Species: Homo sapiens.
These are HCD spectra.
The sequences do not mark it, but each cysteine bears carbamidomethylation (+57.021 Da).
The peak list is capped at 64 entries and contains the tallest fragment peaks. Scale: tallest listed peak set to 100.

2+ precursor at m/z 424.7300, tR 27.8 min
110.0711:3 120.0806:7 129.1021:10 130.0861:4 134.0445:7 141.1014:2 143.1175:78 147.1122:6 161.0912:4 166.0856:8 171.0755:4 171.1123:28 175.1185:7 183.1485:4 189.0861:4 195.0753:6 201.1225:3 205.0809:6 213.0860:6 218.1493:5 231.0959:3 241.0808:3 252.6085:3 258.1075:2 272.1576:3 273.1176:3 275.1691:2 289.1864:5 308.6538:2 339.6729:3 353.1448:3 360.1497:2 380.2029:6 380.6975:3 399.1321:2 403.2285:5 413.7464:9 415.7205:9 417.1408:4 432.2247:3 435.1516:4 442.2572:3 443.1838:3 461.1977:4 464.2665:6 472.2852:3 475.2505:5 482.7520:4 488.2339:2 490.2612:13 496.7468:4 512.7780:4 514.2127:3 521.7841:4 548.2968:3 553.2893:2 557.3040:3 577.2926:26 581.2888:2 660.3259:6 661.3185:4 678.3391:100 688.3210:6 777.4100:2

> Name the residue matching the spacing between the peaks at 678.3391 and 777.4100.
The residue mass of valine (V) is 99.0684, which matches the gap of 99.0709.

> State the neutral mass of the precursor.
847.445 Da, the result of (m/z minus 1.00728) times 2.

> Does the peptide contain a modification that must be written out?
The answer is no.

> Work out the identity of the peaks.
147.11 y1 +K | 218.15 y2 +A | 289.19 y3 +A | 403.23 y4 +N | 490.26 y5 +S | 577.29 y6 +S | 678.34 y7 +T | 339.67 y7++ | 777.41 y8 +V | 171.11 b2 +AV | 272.16 b3 +T | 129.10 y1-H2O | 130.09 y1-NH3 | 201.12 y2-NH3 | 660.33 y7-H2O | 661.32 y7-NH3 | 380.20 y8-H2O++ | 380.70 y8-NH3++ | 143.12 a2 | 415.72 prec-H2O++ | 161.09 TS-CO internal | 171.08 TS-H2O internal | 189.09 TS internal | 273.12 SNA internal | 360.15 SSNA internal

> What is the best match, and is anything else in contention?
AVTSSNAAK
ID confidence: 90%

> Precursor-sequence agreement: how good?
Theoretical m/z = 424.7272, thus error = +6.5 ppm.

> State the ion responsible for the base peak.
You are looking at y7 at m/z 678.3391, which corresponds to the last 7 residues (TSSNAAK), charge 1+.

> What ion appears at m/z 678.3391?
The signal at m/z 678.3391 corresponds to y7, namely the last 7 residues (TSSNAAK), charge 1+.